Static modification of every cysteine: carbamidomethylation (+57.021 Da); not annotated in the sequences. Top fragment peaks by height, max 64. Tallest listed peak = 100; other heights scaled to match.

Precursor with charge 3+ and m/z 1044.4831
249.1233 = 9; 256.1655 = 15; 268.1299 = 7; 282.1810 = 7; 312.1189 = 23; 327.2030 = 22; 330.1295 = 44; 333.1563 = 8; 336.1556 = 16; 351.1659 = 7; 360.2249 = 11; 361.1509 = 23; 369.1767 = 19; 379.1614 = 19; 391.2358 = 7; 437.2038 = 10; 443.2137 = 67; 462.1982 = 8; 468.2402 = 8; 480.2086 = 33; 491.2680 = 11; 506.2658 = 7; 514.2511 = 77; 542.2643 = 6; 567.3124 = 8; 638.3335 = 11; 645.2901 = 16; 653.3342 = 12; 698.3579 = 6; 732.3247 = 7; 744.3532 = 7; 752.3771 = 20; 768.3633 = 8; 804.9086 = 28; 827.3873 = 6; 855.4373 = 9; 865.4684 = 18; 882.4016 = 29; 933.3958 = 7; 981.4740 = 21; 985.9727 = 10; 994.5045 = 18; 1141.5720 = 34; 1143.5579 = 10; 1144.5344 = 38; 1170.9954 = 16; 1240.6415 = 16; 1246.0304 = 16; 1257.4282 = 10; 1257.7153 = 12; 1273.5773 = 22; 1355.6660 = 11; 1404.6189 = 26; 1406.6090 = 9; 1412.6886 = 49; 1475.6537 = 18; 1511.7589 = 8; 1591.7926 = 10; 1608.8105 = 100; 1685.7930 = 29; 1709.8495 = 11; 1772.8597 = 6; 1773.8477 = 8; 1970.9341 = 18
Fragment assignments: 391.24 = y(3) +LMK; 506.27 = y(4) +D; 653.33 = y(5) +F; 768.36 = y(6) +D; 882.40 = y(7) +N; 981.47 = y(8) +V; 1144.53 = y(9) +Y; 1273.58 = y(10) +E; 1404.62 = y(11) +M; 1475.65 = y(12) +A; 1685.79 = y(14) +PL; 1970.93 = y(17) +PTS; 985.97 = y(17)++; 330.13 = b(3) +[Acetyl]-ASE; 443.21 = b(4) +L; 514.25 = b(5) +A; 645.29 = b(6) +M; 732.32 = b(7) +S; 933.40 = b(9) +NS; 312.12 = b(3)-H2O; 282.18 = int. PLA; 542.26 = int. PLAME; 567.31 = int. PTSPLA
Best match: [Acetyl]-ASELAMSNSDLPTSPLAMEYVNDFDLMK
ID confidence: 99%
Next best: -
Share of listed intensity explained: 43%; Bonds covered: 18 of 27; From protein: Transcription factor Maf (MAF, O75444); Protein positions: 2-29; Protein's organism: Homo sapiens; Precursor neutral mass: 3130.427 Da; Order not fixed by the main ion series: A1-E3, N8-S9, D10-L11, P12-S14, P15-L16, L26-K28

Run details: Sample: Homo sapiens. Sample details: strain: U2OS; treatment: untreated; time: 0 h; extract: His10-SUMO-2 conjugate purification (denaturing). Proteins were subjected to digestion with trypsin. Ions fragmented via HCD.